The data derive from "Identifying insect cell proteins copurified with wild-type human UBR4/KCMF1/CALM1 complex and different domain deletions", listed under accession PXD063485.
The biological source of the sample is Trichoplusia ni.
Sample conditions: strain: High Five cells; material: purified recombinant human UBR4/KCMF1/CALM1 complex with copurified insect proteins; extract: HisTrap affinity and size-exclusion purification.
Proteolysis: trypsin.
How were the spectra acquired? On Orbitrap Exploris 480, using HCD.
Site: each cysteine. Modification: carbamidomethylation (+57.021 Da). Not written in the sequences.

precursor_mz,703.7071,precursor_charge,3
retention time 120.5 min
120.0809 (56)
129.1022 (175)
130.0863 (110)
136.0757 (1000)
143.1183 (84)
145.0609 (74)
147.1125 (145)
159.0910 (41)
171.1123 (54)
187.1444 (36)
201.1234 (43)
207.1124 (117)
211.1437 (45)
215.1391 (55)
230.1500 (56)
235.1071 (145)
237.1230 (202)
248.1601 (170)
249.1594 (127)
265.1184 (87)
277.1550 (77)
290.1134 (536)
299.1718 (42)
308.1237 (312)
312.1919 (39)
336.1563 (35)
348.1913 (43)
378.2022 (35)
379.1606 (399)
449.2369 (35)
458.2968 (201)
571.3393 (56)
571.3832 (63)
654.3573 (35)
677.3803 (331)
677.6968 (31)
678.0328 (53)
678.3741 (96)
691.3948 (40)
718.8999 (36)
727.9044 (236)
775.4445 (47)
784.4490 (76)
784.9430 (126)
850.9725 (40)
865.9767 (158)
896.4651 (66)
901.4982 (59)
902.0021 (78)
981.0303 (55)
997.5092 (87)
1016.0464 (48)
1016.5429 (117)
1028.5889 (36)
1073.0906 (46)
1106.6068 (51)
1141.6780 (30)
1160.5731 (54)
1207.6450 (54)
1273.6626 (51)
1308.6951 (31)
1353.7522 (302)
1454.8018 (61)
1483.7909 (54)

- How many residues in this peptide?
  Peptide length = 17 residues.

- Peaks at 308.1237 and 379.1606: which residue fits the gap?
  A gap of 71.0369 fits alanine (A), residue mass 71.0371.

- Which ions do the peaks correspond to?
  {"y1": 147.1125, "y2": 248.1601, "y4": 458.2968, "y5": 571.3832, "y8": 1028.5889, "y9": 1141.6780, "y9²⁺": 571.3393, "y11": 1353.7522, "y11²⁺": 677.3803, "y12": 1454.8018, "y12²⁺": 727.9044, "y13²⁺": 784.4490, "y14²⁺": 865.9767, "y15²⁺": 901.4982, "b1": 145.0609, "b2": 308.1237, "b3": 379.1606, "y1-H2O": 129.1022, "y1-NH3": 130.0863, "y2-H2O": 230.1500, "y12-H2O²⁺": 718.8999, "y13-H2O²⁺": 775.4445, "b2-H2O": 290.1134, "internal LT-CO": 187.1444, "internal YA-CO": 207.1124, "internal IP": 211.1437, "internal LT": 215.1391, "internal YA": 235.1071, "internal YL-CO": 249.1594, "internal YL": 277.1550, "internal LTP": 312.1919, "internal AYL": 348.1913, "internal YLT": 378.2022, "internal AYLT": 449.2369, "immonium Y": 136.0757, "immonium W": 159.0910, "y15²⁺+i": 902.0021}

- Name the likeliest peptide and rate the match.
  1. (carb)-TYAYLTPDLWRDIPLTK | fairly confident, 90%

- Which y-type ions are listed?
  y1, y2, y4, y5, y8, y9, y11, y12, y13, y14 and y15.

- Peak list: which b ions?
  b1, b2 and b3.